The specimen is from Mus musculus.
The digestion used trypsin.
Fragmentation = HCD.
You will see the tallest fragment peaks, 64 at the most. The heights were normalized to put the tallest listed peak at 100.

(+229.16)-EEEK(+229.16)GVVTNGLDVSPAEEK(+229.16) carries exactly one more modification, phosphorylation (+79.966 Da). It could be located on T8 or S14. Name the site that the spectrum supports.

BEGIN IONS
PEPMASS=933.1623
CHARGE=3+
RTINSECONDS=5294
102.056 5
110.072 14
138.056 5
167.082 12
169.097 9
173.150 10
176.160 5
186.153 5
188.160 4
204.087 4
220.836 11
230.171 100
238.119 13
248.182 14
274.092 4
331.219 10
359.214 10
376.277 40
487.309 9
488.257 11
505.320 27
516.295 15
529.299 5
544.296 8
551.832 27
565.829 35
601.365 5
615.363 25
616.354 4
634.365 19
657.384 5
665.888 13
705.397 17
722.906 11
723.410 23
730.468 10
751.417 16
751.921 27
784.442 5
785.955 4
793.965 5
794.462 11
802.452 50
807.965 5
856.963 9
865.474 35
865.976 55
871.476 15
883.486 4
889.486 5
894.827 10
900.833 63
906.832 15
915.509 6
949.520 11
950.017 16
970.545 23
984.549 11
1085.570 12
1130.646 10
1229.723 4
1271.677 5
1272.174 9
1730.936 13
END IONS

Position of the modification: S14. Written out: (+229.16)-EEEK(+229.16)GVVTNGLDVS(+79.97)PAEEK(+229.16). On the basis of b8++ at 665.888, b10++ at 751.417 and b12++ at 865.474, the site that fits is S14, not T8.

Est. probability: 99%
Identified fragments: 102.06 [imm E]; 169.10 [internal PA]; 230.17 [cleaved tag]; 331.22 [a1]; 359.21 [b1]; 376.28 [y1]; 487.31 [y2-H2O]; 488.26 [b2]; 505.32 [y2]; 516.30 [b5++]; 565.83 [b6++]; 615.36 [b7++]; 616.35 [y3-H2O]; 634.37 [y3]; 665.89 [b8++]; 705.40 [y4]; 722.91 [b9++]; 751.42 [b10++]; 751.92 [b10++ 13C]; 784.44 [y5-H2O]; 802.45 [y5]; 807.97 [b11++]; 856.96 [b12-NH3++]; 865.47 [b12++]; 865.98 [b12++ 13C]; 871.48 [y6-H3PO4]; 949.52 [b14-H3PO4++]; 950.02 [b14-H3PO4++ 13C]; 970.55 [y7-H3PO4]; 1085.57 [y8-H3PO4]; 1130.65 [b6]; 1229.72 [b7]